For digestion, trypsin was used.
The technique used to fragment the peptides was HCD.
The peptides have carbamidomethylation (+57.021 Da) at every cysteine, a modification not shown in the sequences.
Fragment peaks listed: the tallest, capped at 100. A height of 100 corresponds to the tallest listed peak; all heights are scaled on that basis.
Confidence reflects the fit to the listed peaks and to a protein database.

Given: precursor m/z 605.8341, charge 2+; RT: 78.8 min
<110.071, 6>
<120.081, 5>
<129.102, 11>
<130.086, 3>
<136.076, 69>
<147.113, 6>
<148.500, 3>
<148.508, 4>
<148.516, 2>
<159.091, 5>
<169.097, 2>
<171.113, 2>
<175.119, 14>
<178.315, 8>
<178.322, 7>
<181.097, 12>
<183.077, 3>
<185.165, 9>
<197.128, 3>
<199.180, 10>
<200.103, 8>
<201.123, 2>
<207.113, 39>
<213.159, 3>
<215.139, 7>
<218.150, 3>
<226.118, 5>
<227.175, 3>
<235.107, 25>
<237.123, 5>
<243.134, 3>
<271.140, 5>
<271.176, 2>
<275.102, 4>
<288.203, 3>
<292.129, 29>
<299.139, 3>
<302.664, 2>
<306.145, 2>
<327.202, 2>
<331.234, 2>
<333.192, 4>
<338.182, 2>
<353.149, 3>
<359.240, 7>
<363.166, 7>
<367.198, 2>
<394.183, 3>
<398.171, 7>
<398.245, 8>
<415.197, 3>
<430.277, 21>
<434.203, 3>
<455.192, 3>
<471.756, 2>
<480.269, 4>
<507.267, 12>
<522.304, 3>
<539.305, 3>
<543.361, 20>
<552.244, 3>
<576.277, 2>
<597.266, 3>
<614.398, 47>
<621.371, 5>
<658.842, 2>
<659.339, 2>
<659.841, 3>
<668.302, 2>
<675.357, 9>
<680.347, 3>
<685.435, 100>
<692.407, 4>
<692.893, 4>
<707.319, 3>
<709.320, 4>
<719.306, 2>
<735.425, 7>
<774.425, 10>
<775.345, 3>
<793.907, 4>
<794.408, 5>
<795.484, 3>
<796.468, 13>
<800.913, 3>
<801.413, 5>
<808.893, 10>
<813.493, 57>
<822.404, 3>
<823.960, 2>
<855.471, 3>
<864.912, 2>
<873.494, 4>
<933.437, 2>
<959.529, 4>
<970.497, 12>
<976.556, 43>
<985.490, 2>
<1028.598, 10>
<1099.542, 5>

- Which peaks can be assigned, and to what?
  136.076 -> Imm-Y; 175.119 -> y1; 200.103 -> int QA; 207.113 -> a2; 235.107 -> b2; 271.140 -> int QAA; 271.176 -> y2-17; 288.203 -> y2; 292.129 -> int YQ; 327.202 -> int AALA; 359.240 -> y3; 363.166 -> int YQA; 398.171 -> b3; 430.277 -> y4; 434.203 -> int YQAA; 455.192 -> int YYQ; 480.269 -> y9-17(2+); 543.361 -> y5; 597.266 -> b5; 614.398 -> y6; 668.302 -> b6; 685.435 -> y7; 796.468 -> y8-17; 813.493 -> y8; 959.529 -> y9-17; 976.556 -> y9

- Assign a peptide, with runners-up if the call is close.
  AYYQAALAAIR (prob. 0.99)
Probable co-eluting peptide: HAANIPAVVYGGNKPAESVTILAK (4+, m/z 605.84): 147.113 -> y1; 218.150 -> y2; 331.234 -> y3; 394.183 -> b4; 507.267 -> b5; 675.357 -> b7; 774.425 -> b8; 873.494 -> b9; 1028.598 -> y10